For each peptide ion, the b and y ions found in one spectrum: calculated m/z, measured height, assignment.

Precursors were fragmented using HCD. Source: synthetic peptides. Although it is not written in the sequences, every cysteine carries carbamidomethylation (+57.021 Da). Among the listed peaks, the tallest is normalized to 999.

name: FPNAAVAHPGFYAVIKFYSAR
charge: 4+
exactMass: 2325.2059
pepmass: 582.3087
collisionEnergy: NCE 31
ions:
- [759.909, 999, "y13²⁺"]
- [643.320, 685, "y5"]
- [506.942, 639, "y13³⁺"]
- [771.415, 432, "y6"]
- [694.702, 392, "y19³⁺"]
- [496.251, 388, "y4"]
- [672.330, 334, "b13²⁺"]
- [711.382, 306, "y12²⁺"]
- [727.053, 260, "y20³⁺"]
- [656.688, 227, "y18³⁺"]
- [175.119, 212, "y1"]
- [609.330, 206, "y16³⁺"]
- [609.338, 206, "y10²⁺"]
- [386.211, 197, "y6²⁺"]
- [671.351, 196, "b7"]
- [808.410, 185, "b8"]
- [884.499, 171, "y7"]
- [576.307, 159, "y15³⁺"]
- [245.128, 158, "b2"]
- [863.957, 142, "y15²⁺"]
- [721.864, 137, "b14²⁺"]
- [333.188, 131, "y3"]
- [828.438, 128, "y14²⁺"]
- [633.009, 122, "y17³⁺"]
- [913.491, 107, "y16²⁺"]
- [682.872, 95, "y11²⁺"]
- [527.806, 85, "y9²⁺"]
- [983.567, 73, "y8"]
- [481.746, 63, "b10²⁺"]
- [600.314, 61, "b6"]
- [430.208, 60, "b4"]
- [1518.810, 58, "y13"]
- [555.280, 58, "b11²⁺"]
- [404.709, 57, "b8²⁺"]
- [561.972, 51, "b16³⁺"]
- [442.753, 47, "y7²⁺"]

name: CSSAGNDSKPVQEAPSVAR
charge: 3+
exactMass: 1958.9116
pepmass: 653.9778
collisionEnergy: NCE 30
ions:
- [857.448, 999, "y8"]
- [856.932, 973, "y17²⁺"]
- [1053.569, 619, "y10"]
- [248.070, 493, "b2"]
- [777.897, 476, "y15²⁺"]
- [813.416, 421, "y16²⁺"]
- [529.309, 407, "y5"]
- [729.389, 156, "y7"]
- [527.288, 147, "y10²⁺"]
- [634.852, 145, "y12²⁺"]
- [335.102, 138, "b3"]
- [749.386, 104, "y14²⁺"]
- [265.158, 100, "y5²⁺"]
- [692.365, 97, "y13²⁺"]
- [591.336, 57, "y11²⁺"]
- [175.119, 46, "y1"]
- [956.516, 44, "y9"]
- [432.257, 34, "y4"]
- [246.156, 28, "y2"]
- [406.139, 20, "b4"]
- [1268.696, 18, "y12"]
- [692.230, 18, "b7"]
- [429.227, 12, "y8²⁺"]

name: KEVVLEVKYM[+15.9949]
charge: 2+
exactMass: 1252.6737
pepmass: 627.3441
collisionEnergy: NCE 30
ions:
- [166.053, 999, "y1"]
- [798.407, 361, "y6"]
- [457.212, 308, "y3"]
- [329.117, 273, "y2"]
- [357.213, 261, "b3"]
- [556.280, 254, "y4"]
- [685.323, 237, "y5"]
- [897.475, 219, "y7"]
- [996.543, 193, "y8"]
- [258.145, 171, "b2"]
- [456.282, 167, "b4"]
- [1125.586, 154, "y9"]
- [797.477, 116, "b7"]
- [698.408, 94, "b6"]
- [569.366, 93, "b5"]
- [925.572, 86, "b8"]
- [544.821, 52, "b9²⁺"]

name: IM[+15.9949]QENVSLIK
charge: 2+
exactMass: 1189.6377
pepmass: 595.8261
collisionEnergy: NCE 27
ions:
- [930.525, 999, "y8"]
- [539.284, 728, "y9²⁺"]
- [261.127, 430, "b2"]
- [802.467, 250, "y7"]
- [460.313, 184, "y4"]
- [147.113, 168, "y1"]
- [673.424, 156, "y6"]
- [260.197, 126, "y2"]
- [1077.561, 102, "y9"]
- [389.185, 78, "b3"]
- [559.381, 54, "y5"]
- [373.281, 50, "y3"]
- [731.339, 47, "b6"]
- [518.228, 42, "b4"]
- [465.766, 36, "y8²⁺"]
- [818.371, 28, "b7"]
- [632.271, 22, "b5"]
- [1044.539, 18, "b9"]

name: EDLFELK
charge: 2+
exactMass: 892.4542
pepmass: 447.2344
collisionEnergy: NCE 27
ions:
- [536.308, 999, "y4"]
- [260.197, 511, "y2"]
- [389.239, 491, "y3"]
- [649.392, 320, "y5"]
- [147.113, 242, "y1"]
- [325.200, 163, "y5²⁺"]
- [245.077, 118, "b2"]
- [764.419, 96, "y6"]
- [268.658, 30, "y4²⁺"]
- [358.161, 21, "b3"]
- [505.229, 15, "b4"]
- [634.272, 4, "b5"]
- [382.713, 3, "y6²⁺"]

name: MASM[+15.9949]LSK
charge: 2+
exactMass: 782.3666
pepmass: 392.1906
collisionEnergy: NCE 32
ions:
- [652.333, 999, "y6"]
- [581.296, 661, "y5"]
- [147.113, 628, "y1"]
- [234.145, 536, "y2"]
- [347.229, 440, "y3"]
- [203.085, 291, "b2"]
- [494.264, 156, "y4"]

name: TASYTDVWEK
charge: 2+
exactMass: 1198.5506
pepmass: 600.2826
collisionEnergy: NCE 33
ions:
- [173.092, 999, "b2"]
- [1027.473, 971, "y8"]
- [777.378, 659, "y6"]
- [462.235, 601, "y3"]
- [940.441, 309, "y7"]
- [561.303, 287, "y4"]
- [676.330, 233, "y5"]
- [260.124, 197, "b3"]
- [147.113, 180, "y1"]
- [276.155, 172, "y2"]
- [1098.510, 74, "y9"]
- [470.724, 23, "y7²⁺"]
- [423.187, 14, "b4"]
- [1053.452, 8, "b9"]
- [639.262, 6, "b6"]
- [389.193, 6, "y6²⁺"]

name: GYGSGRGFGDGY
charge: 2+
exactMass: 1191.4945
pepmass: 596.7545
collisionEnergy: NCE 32
ions:
- [972.417, 999, "y10"]
- [954.406, 409, "b10"]
- [182.081, 276, "y1"]
- [221.092, 208, "b2"]
- [239.103, 201, "y2"]
- [915.396, 181, "y9"]
- [828.363, 159, "y8"]
- [1011.428, 138, "b11"]
- [782.358, 73, "b8"]
- [839.379, 65, "b9"]
- [278.114, 56, "b3"]
- [578.268, 38, "b6"]
- [477.707, 35, "b10²⁺"]
- [635.290, 25, "b7"]
- [771.342, 20, "y7"]
- [354.130, 14, "y3"]
- [365.146, 13, "b4"]
- [486.712, 12, "y10²⁺"]
- [615.241, 9, "y6"]
- [558.219, 8, "y5"]
- [568.244, 8, "y11²⁺"]
- [411.151, 7, "y4"]
- [458.201, 3, "y9²⁺"]
- [422.167, 3, "b5"]

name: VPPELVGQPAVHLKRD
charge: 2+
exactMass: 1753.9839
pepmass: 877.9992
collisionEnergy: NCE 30
ions:
- [828.465, 999, "y15²⁺"]
- [935.542, 234, "y8"]
- [1558.870, 213, "y14"]
- [1120.622, 204, "y10"]
- [536.308, 148, "b5"]
- [779.939, 142, "y14²⁺"]
- [197.128, 129, "b2"]
- [1219.691, 95, "y11"]
- [820.456, 86, "b8"]
- [635.376, 66, "b6"]
- [668.384, 55, "y5"]
- [1332.775, 43, "y12"]
- [1063.601, 30, "y9"]
- [531.325, 25, "y4"]
- [423.224, 23, "b4"]
- [290.146, 21, "y2"]
- [1461.817, 21, "y13"]
- [418.241, 19, "y3"]
- [610.349, 17, "y11²⁺"]
- [731.412, 16, "y13²⁺"]
- [767.452, 15, "y6"]
- [692.398, 14, "b7"]
- [666.891, 14, "y12²⁺"]
- [838.489, 11, "y7"]
- [669.382, 10, "b13²⁺"]
- [988.546, 10, "b10"]

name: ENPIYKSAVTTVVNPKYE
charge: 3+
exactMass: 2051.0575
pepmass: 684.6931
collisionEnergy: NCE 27
ions:
- [536.271, 999, "y4"]
- [749.383, 858, "y6"]
- [904.993, 697, "y16²⁺"]
- [650.314, 677, "y5"]
- [244.093, 401, "b2"]
- [848.451, 268, "y7"]
- [949.499, 245, "y8"]
- [148.060, 242, "y1"]
- [311.124, 214, "y2"]
- [1050.547, 174, "y9"]
- [439.219, 130, "y3"]
- [953.009, 118, "b17²⁺"]
- [799.925, 113, "y14²⁺"]
- [1002.525, 100, "b9"]
- [454.230, 95, "b4"]
- [617.293, 74, "b5"]
- [602.814, 71, "b11²⁺"]
- [652.348, 68, "b12²⁺"]
- [525.777, 66, "y9²⁺"]
- [903.457, 62, "b8"]
- [475.253, 56, "y8²⁺"]
- [375.195, 56, "y6²⁺"]
- [552.290, 52, "b10²⁺"]
- [856.467, 47, "y15²⁺"]
- [1103.573, 45, "b10"]
- [718.393, 41, "y13²⁺"]
- [1204.621, 39, "b11"]
- [341.146, 36, "b3"]
- [501.766, 32, "b9²⁺"]
- [424.729, 29, "y7²⁺"]
- [1307.684, 28, "y12"]
- [701.882, 28, "b13²⁺"]
- [1149.615, 23, "y10"]
- [745.388, 21, "b6"]

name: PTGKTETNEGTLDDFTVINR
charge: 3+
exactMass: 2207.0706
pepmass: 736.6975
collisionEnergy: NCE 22
ions:
- [979.484, 999, "y8"]
- [730.331, 579, "b14²⁺"]
- [602.362, 526, "y5"]
- [672.818, 504, "b13²⁺"]
- [864.457, 433, "y7"]
- [402.246, 432, "y3"]
- [615.304, 390, "b12²⁺"]
- [749.430, 351, "y6"]
- [1092.568, 329, "y9"]
- [558.762, 328, "b11²⁺"]
- [501.314, 312, "y4"]
- [289.162, 264, "y2"]
- [803.865, 208, "b15²⁺"]
- [479.727, 175, "b9²⁺"]
- [958.448, 144, "b9"]
- [1116.517, 143, "b11"]
- [854.389, 137, "b16²⁺"]
- [508.238, 131, "b10²⁺"]
- [1250.638, 119, "y11"]
- [1005.492, 114, "y18²⁺"]
- [960.465, 113, "b18²⁺"]
- [546.788, 113, "y9²⁺"]
- [597.312, 112, "y10²⁺"]
- [903.923, 106, "b17²⁺"]
- [1056.016, 89, "y19²⁺"]
- [1193.616, 86, "y10"]
- [199.108, 85, "b2"]
- [829.405, 78, "b8"]
- [1015.469, 74, "b10"]
- [625.822, 58, "y11²⁺"]
- [614.314, 58, "b6"]
- [175.119, 49, "y1"]
- [797.889, 42, "y14²⁺"]
- [1229.601, 41, "b12"]
- [1017.487, 41, "b19²⁺"]
- [747.365, 41, "y13²⁺"]

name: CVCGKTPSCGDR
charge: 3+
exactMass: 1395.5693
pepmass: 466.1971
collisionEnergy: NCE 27
ions:
- [569.242, 999, "y10²⁺"]
- [691.283, 451, "y6"]
- [260.106, 233, "b2"]
- [346.145, 224, "y6²⁺"]
- [792.331, 159, "y7"]
- [489.227, 134, "y9²⁺"]
- [594.230, 126, "y5"]
- [175.119, 119, "y1"]
- [618.777, 116, "y11²⁺"]